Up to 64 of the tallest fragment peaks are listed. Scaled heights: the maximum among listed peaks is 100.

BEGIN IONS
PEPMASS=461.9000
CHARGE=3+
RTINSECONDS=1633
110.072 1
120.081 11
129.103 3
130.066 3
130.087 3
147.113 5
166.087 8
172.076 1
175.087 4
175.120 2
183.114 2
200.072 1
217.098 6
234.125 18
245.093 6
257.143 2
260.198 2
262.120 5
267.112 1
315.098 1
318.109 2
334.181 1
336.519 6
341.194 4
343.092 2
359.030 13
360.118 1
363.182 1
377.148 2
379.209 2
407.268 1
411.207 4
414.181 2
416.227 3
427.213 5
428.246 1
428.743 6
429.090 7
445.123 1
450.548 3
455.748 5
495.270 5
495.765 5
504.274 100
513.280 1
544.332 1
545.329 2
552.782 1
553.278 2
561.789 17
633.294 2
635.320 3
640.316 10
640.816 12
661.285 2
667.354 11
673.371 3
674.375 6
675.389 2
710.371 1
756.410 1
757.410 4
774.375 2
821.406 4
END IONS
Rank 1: NFDPSRPGPPSGR (almost certain, 99%)
Modifications: none; Formula: C59H90N20O19; Monoisotopic mass: 1382.6691 Da; Mass error: +6.5 ppm; Bond coverage: 8 of 12; From protein: Lipolysis-stimulated lipoprotein receptor (LSR, Q86X29); Location: 414-426; Measured neutral mass: 1382.678 Da; Order not shown by the fragments: S5-R6, P7-G8, P10-G12
Ions assigned: 504.27 is y10^2; 234.13 is a2; 561.79 is y11^2; 667.35 is y7; 120.08 is imm. F; 336.52 is y10^3; 245.09 is b2-17; 262.12 is b2; 495.27 is y5-18; 495.77 is y10-17^2; 455.75 is y9^2; 341.19 is internal PSR; 416.23 is y4; 635.32 is y12^2; 553.28 is y6-17; 377.15 is b3; 175.12 is y1; 257.14 is y5^2; 513.28 is y5; 360.12 is b3-17; 334.18 is y7^2; 552.78 is y11-18^2

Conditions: The analysed material came from Homo sapiens. Peptide fragmentation: HCD.